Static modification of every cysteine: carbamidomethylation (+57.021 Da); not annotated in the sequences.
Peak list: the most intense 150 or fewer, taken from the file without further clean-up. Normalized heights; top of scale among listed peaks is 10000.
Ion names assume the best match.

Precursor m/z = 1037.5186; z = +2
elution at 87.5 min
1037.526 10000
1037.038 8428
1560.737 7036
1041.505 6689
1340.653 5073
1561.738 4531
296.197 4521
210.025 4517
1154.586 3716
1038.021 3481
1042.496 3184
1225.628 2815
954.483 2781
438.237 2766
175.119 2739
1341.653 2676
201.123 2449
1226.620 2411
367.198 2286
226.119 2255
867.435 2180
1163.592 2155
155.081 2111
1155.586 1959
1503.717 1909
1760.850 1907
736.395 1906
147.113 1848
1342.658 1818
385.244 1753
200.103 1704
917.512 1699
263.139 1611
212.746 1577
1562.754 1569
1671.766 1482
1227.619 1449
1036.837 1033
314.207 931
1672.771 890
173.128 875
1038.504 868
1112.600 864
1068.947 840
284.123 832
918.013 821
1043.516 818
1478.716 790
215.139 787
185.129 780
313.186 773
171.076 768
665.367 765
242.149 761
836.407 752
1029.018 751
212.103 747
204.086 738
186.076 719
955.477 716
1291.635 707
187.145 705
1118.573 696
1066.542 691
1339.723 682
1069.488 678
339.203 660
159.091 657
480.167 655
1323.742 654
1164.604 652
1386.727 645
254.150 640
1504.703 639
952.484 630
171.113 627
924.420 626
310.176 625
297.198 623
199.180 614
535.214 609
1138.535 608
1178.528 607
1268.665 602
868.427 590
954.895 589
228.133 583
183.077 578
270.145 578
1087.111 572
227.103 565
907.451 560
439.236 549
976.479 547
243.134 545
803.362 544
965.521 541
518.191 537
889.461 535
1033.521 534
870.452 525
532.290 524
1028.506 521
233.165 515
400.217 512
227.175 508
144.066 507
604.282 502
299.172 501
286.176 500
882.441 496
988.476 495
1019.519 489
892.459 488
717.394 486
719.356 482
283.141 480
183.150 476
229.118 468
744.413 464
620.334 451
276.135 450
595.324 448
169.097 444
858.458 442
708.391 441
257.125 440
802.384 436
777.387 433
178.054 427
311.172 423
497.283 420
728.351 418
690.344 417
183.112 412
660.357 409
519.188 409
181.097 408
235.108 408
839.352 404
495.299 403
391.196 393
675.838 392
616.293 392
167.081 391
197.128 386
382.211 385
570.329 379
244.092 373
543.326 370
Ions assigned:
mz,ion
147.11,y1
310.18,y2
367.20,y3
438.24,y4
665.37,y6
736.40,y7
867.44,y8
954.48,y9
1041.51,y10
1154.59,y11
1225.63,y12
1340.65,y13
1503.72,y14
1560.74,y15
201.12,b2
314.21,b3
385.24,b4
570.33,b6
1671.77,y16-NH3
183.11,b2-H2O
296.20,b3-H2O
495.30,b5-H2O
173.13,a2
1028.51,prec-NH3^2
185.13,internal-IA
187.15,internal-TI-CO
197.13,internal-TI-H2O
200.10,internal-AQ
215.14,internal-TI
228.13,internal-NI
242.15,internal-IAG
257.13,internal-AQG
286.18,internal-TIA
299.17,internal-ANI
313.19,internal-IAQ
297.20,b3-H2O 13C
439.24,y4 13C
1155.59,y11 13C
1341.65,y13 13C
1342.66,y13 13C2
1561.74,y15 13C
1562.75,y15 13C2
1672.77,y16-NH3 13C
Proposed sequence: VTIAQGYDALSSMANIAGYK at M+1 (confidence 0.85); or none of these (confidence 0.15)
Formula: C91H145N23O30S; Theoretical neutral mass: 2072.0248 Da; From protein: NAD(P) transhydrogenase, mitochondrial (NNT, Q13423); Position in protein: 183-202

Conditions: Species of origin: Homo sapiens. Recorded for this sample: material: lung tissue; clinical group: adjacent non-malignant lung tissue; method: nanoLC-MS/MS, Q Exactive Plus, data-dependent, label-free. Digestion protease: trypsin. The spectra were recorded with HCD fragmentation.